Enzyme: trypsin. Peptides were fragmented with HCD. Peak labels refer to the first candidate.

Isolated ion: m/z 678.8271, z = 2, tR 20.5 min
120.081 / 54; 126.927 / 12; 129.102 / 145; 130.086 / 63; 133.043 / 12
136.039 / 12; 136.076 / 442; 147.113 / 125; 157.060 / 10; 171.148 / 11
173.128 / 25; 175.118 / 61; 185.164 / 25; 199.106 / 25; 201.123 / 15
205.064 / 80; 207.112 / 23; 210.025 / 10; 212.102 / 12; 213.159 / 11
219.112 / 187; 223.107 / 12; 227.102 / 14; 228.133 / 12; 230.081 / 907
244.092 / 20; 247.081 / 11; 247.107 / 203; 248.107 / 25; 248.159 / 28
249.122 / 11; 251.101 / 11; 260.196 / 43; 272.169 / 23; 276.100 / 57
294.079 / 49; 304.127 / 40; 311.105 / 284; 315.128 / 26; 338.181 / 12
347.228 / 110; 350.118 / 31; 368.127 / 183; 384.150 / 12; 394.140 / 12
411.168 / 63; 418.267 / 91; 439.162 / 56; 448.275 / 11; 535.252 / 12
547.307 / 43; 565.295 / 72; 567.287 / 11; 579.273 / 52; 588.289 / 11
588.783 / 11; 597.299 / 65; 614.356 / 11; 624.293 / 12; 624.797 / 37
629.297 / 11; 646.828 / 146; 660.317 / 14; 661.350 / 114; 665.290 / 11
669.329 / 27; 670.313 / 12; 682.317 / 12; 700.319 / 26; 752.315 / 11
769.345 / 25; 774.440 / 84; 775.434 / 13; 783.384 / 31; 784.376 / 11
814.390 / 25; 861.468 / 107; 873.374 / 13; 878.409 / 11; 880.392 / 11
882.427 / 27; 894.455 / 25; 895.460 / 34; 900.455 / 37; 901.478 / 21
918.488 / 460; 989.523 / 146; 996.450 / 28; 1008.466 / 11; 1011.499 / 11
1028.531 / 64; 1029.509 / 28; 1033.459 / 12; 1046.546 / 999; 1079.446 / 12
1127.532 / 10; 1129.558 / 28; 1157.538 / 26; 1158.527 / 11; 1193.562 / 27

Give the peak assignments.
| m/z | ion |
|---|---|
| 147.113 | y1 +K |
| 260.196 | y2 +I |
| 347.228 | y3 +S |
| 418.267 | y4 +A |
| 547.307 | y5 +E |
| 661.350 | y6 +N |
| 774.440 | y7 +L |
| 861.468 | y8 +S |
| 918.488 | y9 +G |
| 989.523 | y10 +A |
| 1046.546 | y11 +G |
| 597.299 | y12^2 +M[Oxidation] |
| 311.105 | b2 +YM[Oxidation] |
| 368.127 | b3 +G |
| 439.162 | b4 +A |
| 129.102 | y1-H2O |
| 130.086 | y1-NH3 |
| 1028.531 | y11-H2O |
| 1029.509 | y11-NH3 |
| 565.295 | y12-CH4SO^2 |
| 588.289 | y12-H2O^2 |
| 588.783 | y12-NH3^2 |
| 247.107 | b2-CH4SO |
| 304.127 | b3-CH4SO |
| 350.118 | b3-H2O |
| 1033.459 | b11-CH4SO |
| 1079.446 | b11-H2O |
| 411.168 | a4 |
| 646.828 | prec-CH4SO^2 |
| 670.313 | prec-NH3^2 |
| 173.128 | int SL-CO |
| 201.123 | int SL |
| 205.064 | int M[Oxidation]G |
| 228.133 | int LN |
| 244.092 | int NE |
| 276.100 | int M[Oxidation]GA |
| 315.128 | int NEA |
| 136.076 | imm Y |

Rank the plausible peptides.
1) YM[Oxidation]GAGSLNEASIK	99%

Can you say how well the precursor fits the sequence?
Against the calculated m/z of 678.8268, the error is +0.4 ppm.

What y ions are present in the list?
y1, y2, y3, y4, y5, y6, y7, y8, y9, y10, y11 and y12.

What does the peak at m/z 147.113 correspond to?
m/z: 147.113 | Ion: y1 | Description: the last residue (K), charge 1+